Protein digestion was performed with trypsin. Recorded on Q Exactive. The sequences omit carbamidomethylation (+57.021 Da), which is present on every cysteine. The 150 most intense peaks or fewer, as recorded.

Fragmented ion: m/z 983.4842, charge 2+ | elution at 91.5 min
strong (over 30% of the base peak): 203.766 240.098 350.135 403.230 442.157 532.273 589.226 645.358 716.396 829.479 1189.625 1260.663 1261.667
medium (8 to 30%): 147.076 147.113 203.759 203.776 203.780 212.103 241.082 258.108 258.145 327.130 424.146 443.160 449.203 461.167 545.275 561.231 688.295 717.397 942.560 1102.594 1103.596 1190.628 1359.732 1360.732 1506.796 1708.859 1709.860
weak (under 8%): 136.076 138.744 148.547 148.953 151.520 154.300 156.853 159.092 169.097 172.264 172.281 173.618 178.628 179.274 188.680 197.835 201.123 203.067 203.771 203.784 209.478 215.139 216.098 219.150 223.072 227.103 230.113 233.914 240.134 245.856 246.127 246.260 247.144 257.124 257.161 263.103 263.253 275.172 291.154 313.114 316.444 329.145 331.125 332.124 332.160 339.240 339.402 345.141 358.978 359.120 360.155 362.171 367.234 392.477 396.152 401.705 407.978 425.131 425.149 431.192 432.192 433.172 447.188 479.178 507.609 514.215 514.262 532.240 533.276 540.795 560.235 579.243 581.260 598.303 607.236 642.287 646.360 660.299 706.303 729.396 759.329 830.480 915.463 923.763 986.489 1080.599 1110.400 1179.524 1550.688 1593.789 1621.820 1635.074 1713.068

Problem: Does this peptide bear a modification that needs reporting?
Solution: No, nothing to report.

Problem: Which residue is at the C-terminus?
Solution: The residue is lysine (K).

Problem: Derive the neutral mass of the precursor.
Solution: Take the m/z, subtract 1.00728, multiply what remains by 2, and you get 1964.954 Da.

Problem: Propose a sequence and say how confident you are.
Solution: EQSDFVASCILALEGAQK (99%)

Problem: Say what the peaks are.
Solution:
| m/z | ion |
|---|---|
| 147.113 | y1 +K |
| 275.172 | y2 +Q |
| 403.230 | y4 +GA |
| 532.273 | y5 +E |
| 645.358 | y6 +L |
| 716.396 | y7 +A |
| 829.479 | y8 +L |
| 942.560 | y9 +I |
| 1102.594 | y10 +C |
| 1189.625 | y11 +S |
| 1260.663 | y12 +A |
| 1359.732 | y13 +V |
| 1506.796 | y14 +F |
| 1621.820 | y15 +D |
| 1708.859 | y16 +S |
| 258.108 | b2 +EQ |
| 345.141 | b3 +S |
| 607.236 | b5 +DF |
| 706.303 | b6 +V |
| 257.161 | y2-H2O |
| 258.145 | y2-NH3 |
| 514.262 | y5-H2O |
| 240.098 | b2-H2O |
| 241.082 | b2-NH3 |
| 327.130 | b3-H2O |
| 442.157 | b4-H2O |
| 589.226 | b5-H2O |
| 688.295 | b6-H2O |
| 759.329 | b7-H2O |
| 230.113 | a2 |
| 579.243 | a5 |
| 203.067 | int(SD) |
| 216.098 | int(QS) |
| 219.150 | int(FV-CO) |
| 247.144 | int(FV) |
| 257.124 | int(GAQ) |
| 263.103 | int(DF) |
| 313.114 | int(QSD-H2O) |
| 331.125 | int(QSD) |
| 332.124 | int(SDF-H2O) |
| 350.135 | int(SDF) |
| 362.171 | int(DFV) |
| 432.192 | int(ASCI) |
| 449.203 | int(SDFV) |
| 443.160 | b4-H2O isotope |
| 533.276 | y5 isotope |
| 646.360 | y6 isotope |
| 717.397 | y7 isotope |
| 830.480 | y8 isotope |
| 1103.596 | y10 isotope |
| 1190.628 | y11 isotope |
| 1261.667 | y12 isotope |
| 1360.732 | y13 isotope |
| 1709.860 | y16 isotope |

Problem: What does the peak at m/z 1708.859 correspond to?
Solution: The ion y16 accounts for m/z 1708.859: the last 16 residues (SDFVASCILALEGAQK), charge 1+.